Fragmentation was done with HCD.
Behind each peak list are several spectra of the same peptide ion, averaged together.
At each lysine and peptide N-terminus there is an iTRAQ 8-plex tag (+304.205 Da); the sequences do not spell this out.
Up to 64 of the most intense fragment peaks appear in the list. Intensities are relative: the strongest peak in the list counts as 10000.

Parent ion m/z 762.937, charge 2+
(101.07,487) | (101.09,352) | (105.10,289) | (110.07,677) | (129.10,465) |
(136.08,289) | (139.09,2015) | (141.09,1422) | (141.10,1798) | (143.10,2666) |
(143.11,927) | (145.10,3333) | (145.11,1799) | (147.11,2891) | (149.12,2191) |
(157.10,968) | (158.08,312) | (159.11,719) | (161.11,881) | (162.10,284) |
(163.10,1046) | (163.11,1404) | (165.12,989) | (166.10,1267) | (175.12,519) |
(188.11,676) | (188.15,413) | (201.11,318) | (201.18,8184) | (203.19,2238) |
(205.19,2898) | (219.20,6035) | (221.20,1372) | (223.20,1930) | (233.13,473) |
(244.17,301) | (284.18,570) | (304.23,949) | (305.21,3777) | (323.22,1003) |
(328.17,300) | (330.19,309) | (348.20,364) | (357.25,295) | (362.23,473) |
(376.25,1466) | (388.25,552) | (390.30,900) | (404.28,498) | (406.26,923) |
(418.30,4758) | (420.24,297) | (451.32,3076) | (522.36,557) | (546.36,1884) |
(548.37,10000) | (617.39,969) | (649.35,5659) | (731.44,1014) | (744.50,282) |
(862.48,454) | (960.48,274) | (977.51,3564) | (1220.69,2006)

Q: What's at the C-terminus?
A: Lysine (K).

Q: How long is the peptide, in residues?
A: Its length is 8 residues.

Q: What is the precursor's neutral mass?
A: The expression (m/z − 1.00728) × 2 evaluates to 1523.859 Da.

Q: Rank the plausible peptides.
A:
1. IQANMDPK (0.99)

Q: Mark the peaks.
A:
548.37  y2
418.30  b1
305.21  whole tag
977.51  b6
451.32  y1
546.36  b2
731.44  b4
617.39  b3
390.30  a1
101.07  imm. Q
862.48  b5
960.48  b6-NH3

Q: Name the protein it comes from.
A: Peptide chain release factor RF3 (prfC, P0A7I4), residues 303 to 310.

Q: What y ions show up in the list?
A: y1 and y2.

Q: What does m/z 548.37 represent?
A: At m/z 548.37: y2, corresponding to the last 2 residues (PK), charge 1+.